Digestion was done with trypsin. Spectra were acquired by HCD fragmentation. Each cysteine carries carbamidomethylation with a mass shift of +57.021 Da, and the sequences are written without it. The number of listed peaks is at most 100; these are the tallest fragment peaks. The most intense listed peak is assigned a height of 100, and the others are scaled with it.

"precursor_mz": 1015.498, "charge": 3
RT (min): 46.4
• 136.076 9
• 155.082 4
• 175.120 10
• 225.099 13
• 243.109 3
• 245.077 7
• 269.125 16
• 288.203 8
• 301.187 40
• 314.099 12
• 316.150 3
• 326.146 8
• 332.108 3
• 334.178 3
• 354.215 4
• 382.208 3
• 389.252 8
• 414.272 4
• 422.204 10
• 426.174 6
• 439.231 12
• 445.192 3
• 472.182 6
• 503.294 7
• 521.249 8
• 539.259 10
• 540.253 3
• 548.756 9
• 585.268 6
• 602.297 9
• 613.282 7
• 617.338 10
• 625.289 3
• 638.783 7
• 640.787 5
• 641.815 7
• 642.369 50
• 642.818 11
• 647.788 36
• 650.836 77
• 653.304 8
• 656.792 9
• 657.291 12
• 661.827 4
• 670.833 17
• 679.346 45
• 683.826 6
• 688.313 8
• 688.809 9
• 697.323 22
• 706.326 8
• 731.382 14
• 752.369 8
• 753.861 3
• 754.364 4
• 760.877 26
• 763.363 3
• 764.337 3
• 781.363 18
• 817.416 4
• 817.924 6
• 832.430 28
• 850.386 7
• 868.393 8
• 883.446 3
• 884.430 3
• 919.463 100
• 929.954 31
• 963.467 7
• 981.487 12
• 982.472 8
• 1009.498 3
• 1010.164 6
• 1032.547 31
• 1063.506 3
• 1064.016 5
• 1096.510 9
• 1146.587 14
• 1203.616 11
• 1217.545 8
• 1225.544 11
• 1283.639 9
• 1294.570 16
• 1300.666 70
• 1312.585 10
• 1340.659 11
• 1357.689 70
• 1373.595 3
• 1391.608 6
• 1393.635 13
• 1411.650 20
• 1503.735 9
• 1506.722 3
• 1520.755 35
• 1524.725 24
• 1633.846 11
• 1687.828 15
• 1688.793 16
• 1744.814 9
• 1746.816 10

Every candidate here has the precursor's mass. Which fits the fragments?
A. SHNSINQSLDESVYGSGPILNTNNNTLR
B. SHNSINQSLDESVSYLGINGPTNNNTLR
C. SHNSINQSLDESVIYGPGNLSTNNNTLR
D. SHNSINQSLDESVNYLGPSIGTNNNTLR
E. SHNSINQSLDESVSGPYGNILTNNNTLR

Selected: C, SHNSINQSLDESVIYGPGNLSTNNNTLR. b and y ion matches: 24 for A, 24 for B, 37 for C, 24 for D and 24 for E.

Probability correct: 0.99
Assigned peaks: y_8 = 919.463; y_12^2+ = 650.836; y_13 = 1357.689; y_12 = 1300.666; y_13^2+ = 679.346; b_12-H2O^2+ = 647.788; y_14 = 1520.755; y_9 = 1032.547; y_7 = 832.430; y_14^2+ = 760.877; b_14 = 1524.725; b_13-H2O^2+ = 697.323; b_13 = 1411.650; b_7 = 781.363; y_13-NH3^2+ = 670.833; b_12-H2O = 1294.570; int(PGN) = 269.125; y_6 = 731.382; y_10 = 1146.587; b_2 = 225.099; b_13-H2O = 1393.635; b_12^2+ iso1 = 657.291; int(DES-H2O) = 314.099; b_9 = 981.487; b_11 = 1225.544; y_15 = 1633.846; y_11 = 1203.616; y_13-NH3 = 1340.659; b_12 = 1312.585; y_1 = 175.120; y_5 = 617.338; b_5 = 539.259; y_12-NH3 = 1283.639; y_14-NH3 = 1503.735; b_12^2+ = 656.792; b_16 = 1744.814; imm(Y) = 136.076; b_10 = 1096.510; b_10^2+ = 548.756; y_14-NH3^2+ = 752.369; b_5-H2O = 521.249; b_13^2+ = 706.326; y_3 = 389.252; b_6 = 653.304; int(GPGN) = 326.146; b_8 = 868.393; y_2 = 288.203; b_8-H2O = 850.386; int(DE) = 245.077; y_4 = 503.294; b_11^2+ = 613.282; b_9-H2O = 963.467; b_4 = 426.174; y_15^2+ iso1 = 817.924; b_20^2+ iso1 = 1064.016; int(GP) = 155.082; b_14-NH3^2+ = 754.364; y_15^2+ = 817.416; int(PGNL) = 382.208; b_20^2+ = 1063.506; int(SLD) = 316.150; int(DES) = 332.108; b_7-NH3 = 764.337; int(SLDE) = 445.192; b_14-H2O^2+ = 753.861; int(IYG) = 334.178; int(NQ) = 243.109; precursor-H2O^3+ = 1009.498; b_14-H2O = 1506.722